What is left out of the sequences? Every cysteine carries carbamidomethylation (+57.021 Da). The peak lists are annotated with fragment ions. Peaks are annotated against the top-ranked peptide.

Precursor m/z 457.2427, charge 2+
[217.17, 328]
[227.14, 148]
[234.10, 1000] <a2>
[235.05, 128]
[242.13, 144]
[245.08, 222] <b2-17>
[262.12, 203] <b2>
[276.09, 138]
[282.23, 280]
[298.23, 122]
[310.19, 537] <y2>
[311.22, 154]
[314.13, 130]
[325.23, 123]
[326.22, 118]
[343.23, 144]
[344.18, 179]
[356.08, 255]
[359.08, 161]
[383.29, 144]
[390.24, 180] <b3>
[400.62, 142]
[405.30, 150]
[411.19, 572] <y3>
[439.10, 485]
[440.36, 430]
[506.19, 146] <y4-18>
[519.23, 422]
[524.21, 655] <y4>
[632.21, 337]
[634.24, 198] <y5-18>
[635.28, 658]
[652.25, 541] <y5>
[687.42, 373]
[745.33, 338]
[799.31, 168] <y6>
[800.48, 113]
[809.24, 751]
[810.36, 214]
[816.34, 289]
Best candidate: NFQLTYK - high, 99%
PTMs: none
Explained intensity: 37%
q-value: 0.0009
Measured neutral mass: 912.471 Da

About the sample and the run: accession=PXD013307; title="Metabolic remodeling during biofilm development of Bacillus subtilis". The sample was obtained from Bacillus subtilis subsp. subtilis NCIB 3610 = ATCC 6051 = DSM 10. Sample details: strain: NCIB 3610; material: pellicle biofilm cells; time: 32 h. Peptides were generated by digestion with trypsin. The fragmentation method was HCD. Fragment m/z values are accurate only to about 0.5.